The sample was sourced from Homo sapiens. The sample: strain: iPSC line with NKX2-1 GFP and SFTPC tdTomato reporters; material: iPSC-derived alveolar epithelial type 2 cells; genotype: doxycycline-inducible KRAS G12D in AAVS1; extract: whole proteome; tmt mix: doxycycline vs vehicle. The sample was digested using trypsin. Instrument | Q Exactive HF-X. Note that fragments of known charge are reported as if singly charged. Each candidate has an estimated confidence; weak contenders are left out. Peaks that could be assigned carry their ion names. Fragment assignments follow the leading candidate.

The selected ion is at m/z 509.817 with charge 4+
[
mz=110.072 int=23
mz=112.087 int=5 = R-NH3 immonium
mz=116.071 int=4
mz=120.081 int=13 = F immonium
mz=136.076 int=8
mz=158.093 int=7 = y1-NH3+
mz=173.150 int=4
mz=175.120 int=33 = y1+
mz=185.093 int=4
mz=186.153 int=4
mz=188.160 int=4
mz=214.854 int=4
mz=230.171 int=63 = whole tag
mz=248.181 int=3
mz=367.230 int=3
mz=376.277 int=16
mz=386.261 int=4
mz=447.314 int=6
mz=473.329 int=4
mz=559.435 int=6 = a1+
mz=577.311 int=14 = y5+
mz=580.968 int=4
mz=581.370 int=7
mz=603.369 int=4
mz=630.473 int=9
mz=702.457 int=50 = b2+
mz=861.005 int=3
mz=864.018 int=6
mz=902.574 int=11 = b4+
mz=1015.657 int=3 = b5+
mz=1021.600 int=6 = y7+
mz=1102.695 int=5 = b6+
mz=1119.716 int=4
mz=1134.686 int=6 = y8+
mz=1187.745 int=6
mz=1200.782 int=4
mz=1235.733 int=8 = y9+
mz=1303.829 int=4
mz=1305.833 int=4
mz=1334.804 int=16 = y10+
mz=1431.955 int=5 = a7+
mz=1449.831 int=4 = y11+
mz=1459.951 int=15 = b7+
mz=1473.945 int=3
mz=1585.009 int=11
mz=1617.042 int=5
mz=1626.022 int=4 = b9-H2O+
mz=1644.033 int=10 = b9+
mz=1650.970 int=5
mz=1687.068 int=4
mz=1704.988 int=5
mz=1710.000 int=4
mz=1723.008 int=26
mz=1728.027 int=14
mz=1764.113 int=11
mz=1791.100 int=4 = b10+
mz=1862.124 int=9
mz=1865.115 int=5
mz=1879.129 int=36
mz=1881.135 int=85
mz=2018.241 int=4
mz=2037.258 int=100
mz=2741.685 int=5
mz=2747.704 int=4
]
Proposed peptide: (tmt)-K(tmt)DVTLSK(tmt)PSFAR
Estimated confidence: 99%
Alternative assignments: none close
PTMs: a TMT 6/10/11-plex tag on the N-terminus, a TMT 6/10/11-plex tag on K1 and a TMT 6/10/11-plex tag on K7; Calculated mass: 2035.2398 Da; Explained intensity: 38%; Bond coverage: 10 of 11; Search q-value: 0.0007; From protein: Zinc finger CCCH domain-containing protein 4 (ZC3H4, Q9UPT8)